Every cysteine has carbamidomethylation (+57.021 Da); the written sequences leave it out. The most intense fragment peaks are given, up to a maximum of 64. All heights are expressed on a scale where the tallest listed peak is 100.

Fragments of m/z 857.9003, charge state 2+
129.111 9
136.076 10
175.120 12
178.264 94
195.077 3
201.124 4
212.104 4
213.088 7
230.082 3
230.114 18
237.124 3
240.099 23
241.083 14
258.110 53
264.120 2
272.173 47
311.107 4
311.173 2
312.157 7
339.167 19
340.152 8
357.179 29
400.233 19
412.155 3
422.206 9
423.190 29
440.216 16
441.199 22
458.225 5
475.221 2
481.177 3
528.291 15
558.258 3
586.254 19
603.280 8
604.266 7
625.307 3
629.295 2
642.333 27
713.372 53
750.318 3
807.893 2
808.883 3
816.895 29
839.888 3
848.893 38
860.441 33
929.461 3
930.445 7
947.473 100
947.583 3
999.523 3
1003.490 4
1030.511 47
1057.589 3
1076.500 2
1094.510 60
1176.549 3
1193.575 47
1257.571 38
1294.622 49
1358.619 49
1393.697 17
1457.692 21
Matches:
#1 QEVTYM(+15.99)SFANQQPR, 99%
Modifications: oxidation on M6 | Precursor error: +4.6 ppm | Explained intensity: 79% | Bond coverage: 12 of 13 | Protein: Tol-Pal system protein TolB (tolB, Q2K4L8) | Position in protein: 216-229 | Species: Rhizobium etli | Order not shown by the fragments: Q1-E2
Matched peaks:
* 136.08 = imm Y
* 175.12 = y1
* 201.12 = VT internal
* 230.11 = a2
* 240.10 = b2-H2O
* 241.08 = b2-NH3
* 258.11 = b2
* 272.17 = y2
* 311.11 = YM(+15.99) internal
* 339.17 = b3-H2O
* 340.15 = b3-NH3
* 357.18 = b3
* 400.23 = y3
* 412.16 = TYM(+15.99) internal
* 422.21 = y7-NH3++
* 440.22 = b4-H2O
* 441.20 = b4-NH3
* 458.23 = b4
* 528.29 = y4
* 603.28 = b5-H2O
* 604.27 = b5-NH3
* 625.31 = y5-NH3
* 629.30 = y10++
* 642.33 = y5
* 713.37 = y6
* 750.32 = b6-H2O
* 848.89 = prec-H2O++
* 860.44 = y7
* 929.46 = y8-H2O
* 930.45 = y8-NH3
* 947.47 = y8
* 1030.51 = y9-CH4SO
* 1076.50 = y9-H2O
* 1094.51 = y9
* 1193.58 = y10-CH4SO
* 1257.57 = y10
* 1294.62 = y11-CH4SO
* 1358.62 = y11
* 1393.70 = y12-CH4SO
* 1457.69 = y12

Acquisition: The sample under study is from Rhizobium etli CFN 42. Experimental condition: strain: CFN42; material: bacteroids from root nodules; setting: symbiosis with Phaseolus vulgaris; time: 18 days post-inoculation. The digest was prepared with trypsin. The measurements used LTQ as the mass spectrometer and HCD for fragmentation.